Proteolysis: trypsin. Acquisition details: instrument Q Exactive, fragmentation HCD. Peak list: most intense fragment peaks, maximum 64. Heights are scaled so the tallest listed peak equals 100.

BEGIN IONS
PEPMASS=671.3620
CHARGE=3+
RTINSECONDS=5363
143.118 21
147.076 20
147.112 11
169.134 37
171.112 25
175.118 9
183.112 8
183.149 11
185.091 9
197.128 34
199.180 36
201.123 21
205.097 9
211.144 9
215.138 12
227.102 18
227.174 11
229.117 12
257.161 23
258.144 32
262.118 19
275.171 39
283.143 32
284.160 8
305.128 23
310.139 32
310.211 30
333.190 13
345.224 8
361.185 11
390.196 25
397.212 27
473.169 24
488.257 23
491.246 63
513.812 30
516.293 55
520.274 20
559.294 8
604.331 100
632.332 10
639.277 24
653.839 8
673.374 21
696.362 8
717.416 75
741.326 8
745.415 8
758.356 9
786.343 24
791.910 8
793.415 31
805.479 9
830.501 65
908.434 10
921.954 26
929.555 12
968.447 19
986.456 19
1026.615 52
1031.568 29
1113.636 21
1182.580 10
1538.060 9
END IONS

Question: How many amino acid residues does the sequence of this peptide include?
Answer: Residue count: 18.

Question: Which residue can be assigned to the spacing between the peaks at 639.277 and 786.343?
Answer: They sit 147.066 apart, and that matches phenylalanine (F) (residue mass 147.068).

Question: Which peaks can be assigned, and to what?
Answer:
mz,ion
147.112,y1
169.134,internal-PV-CO
183.112,internal-LS-H2O
185.091,internal-SP
197.128,internal-PV
199.180,internal-LI-CO
201.123,internal-LS
205.097,b2
215.138,internal-LT
227.174,internal-LI
257.161,y2-H2O
258.144,y2-NH3
262.118,b3
275.171,y2
284.160,internal-SPV
310.211,internal-PVL
333.190,a4
361.185,b4
390.196,y3
491.246,y4
513.812,y9(2+)
604.331,y5
639.277,b6
717.416,y6
786.343,b7
830.501,y7
929.555,y8
968.447,b9-H2O
986.456,b9
1026.615,y9
1113.636,y10
1182.580,b11

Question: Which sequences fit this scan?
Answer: FGGVYDFLSPVLILTDQK [99%]

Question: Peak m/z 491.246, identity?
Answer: m/z 491.246 = y4; the last 4 residues (TDQK), charge 1+.